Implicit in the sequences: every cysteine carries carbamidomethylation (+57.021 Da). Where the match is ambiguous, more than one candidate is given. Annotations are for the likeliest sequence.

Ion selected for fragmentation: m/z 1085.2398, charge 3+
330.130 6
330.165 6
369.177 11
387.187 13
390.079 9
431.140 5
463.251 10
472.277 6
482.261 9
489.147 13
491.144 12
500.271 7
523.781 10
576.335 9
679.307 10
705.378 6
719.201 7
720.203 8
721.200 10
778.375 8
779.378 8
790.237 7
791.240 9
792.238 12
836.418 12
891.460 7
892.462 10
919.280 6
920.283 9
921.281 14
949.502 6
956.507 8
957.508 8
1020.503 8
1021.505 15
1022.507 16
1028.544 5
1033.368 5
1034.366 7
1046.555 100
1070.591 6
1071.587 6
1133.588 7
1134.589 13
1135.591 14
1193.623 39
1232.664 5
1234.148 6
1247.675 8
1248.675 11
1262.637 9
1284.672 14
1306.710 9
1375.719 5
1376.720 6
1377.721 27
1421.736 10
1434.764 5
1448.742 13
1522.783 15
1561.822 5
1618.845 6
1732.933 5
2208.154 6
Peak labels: 1046.555 y10; 1193.623 y11; 1377.721 y25^2; 1522.783 y14; 1284.672 y23^2; 387.187 b4; 836.418 y8; 369.177 b4-H2O; 1421.736 y13; 463.251 y5; 523.781 y10^2; 576.335 y6; 1306.710 y12; 482.261 b5-H2O; 891.460 y16-NH3^2; 500.271 b5; 705.378 y7; 1234.148 y22^2; 1618.845 b15; 949.502 y9; 330.165 internal LDT; 472.277 a5; 2208.154 b20; 1028.544 y10-H2O
ID: GLDTISVTGNILRDYLTDLFPIMELGTSAK (99%)
Modifications: none; Chemical formula: C145H237N35O47S; Theoretical neutral mass: 3252.6952 Da; Explained intensity: 50%; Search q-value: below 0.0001

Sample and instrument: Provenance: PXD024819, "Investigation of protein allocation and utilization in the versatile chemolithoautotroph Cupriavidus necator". The sample comes from Cupriavidus necator H16. Digestion: trypsin. Fragmentation was carried out by HCD, with Q Exactive HF as the instrument.